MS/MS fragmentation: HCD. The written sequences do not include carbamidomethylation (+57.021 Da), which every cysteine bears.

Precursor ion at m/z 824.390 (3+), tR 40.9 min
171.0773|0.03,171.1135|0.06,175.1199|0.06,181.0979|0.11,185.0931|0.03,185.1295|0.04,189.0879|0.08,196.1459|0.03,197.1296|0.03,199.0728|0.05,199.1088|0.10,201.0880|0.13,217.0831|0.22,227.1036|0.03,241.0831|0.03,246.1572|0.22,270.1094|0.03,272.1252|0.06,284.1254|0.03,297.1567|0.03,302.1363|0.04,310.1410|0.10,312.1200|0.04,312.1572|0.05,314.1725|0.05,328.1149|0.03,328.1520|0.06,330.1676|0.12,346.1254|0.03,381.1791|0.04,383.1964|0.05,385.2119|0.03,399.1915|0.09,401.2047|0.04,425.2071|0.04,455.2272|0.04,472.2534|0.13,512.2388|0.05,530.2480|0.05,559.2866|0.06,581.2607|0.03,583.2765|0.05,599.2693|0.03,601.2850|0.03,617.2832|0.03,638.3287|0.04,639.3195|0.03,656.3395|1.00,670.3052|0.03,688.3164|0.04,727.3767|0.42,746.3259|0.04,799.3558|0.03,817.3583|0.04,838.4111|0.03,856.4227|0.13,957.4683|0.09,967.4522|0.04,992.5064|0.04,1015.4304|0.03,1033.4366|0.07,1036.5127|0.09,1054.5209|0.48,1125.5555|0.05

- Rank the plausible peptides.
  #1 SELAEASSEELAEAPTEAPSPEAR, 98%

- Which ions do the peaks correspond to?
  171.1135 (PT-CO internal); 175.1199 (y1); 181.0979 (PT-H2O internal); 185.0931 (PS internal); 185.1295 (LA internal); 189.0879 (a2); 199.0728 (b2-H2O); 199.1088 (PT internal); 201.0880 (AE internal); 217.0831 (b2); 227.1036 (PE internal); 246.1572 (y2); 272.1252 (AEA internal); 284.1254 (TEA-H2O internal); 302.1363 (TEA internal); 310.1410 (PTE-H2O internal); 312.1572 (b3-H2O); 314.1725 (ELA internal); 328.1149 (SEE-H2O internal); 328.1520 (PTE internal); 330.1676 (b3); 346.1254 (SEE internal); 383.1964 (b4-H2O); 385.2119 (LAEA internal); 399.1915 (EAPT internal); 401.2047 (b4); 455.2272 (y4-NH3); 472.2534 (y4); 512.2388 (b5-H2O); 530.2480 (b5); 559.2866 (y5); 583.2765 (b6-H2O); 601.2850 (b6); 638.3287 (y6-H2O); 656.3395 (y6); 670.3052 (b7-H2O); 688.3164 (b7); 727.3767 (y7); 838.4111 (y8-H2O); 856.4227 (y8); 957.4683 (y9); 1015.4304 (b10-H2O); 1033.4366 (b10); 1036.5127 (y10-H2O); 1054.5209 (y10); 1125.5555 (y11)

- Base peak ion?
  mz=656.3395; ion=y6; description=the last 6 residues (PSPEAR), charge 1+

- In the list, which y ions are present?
  y1, y2, y4, y5, y6, y7, y8, y9, y10 and y11.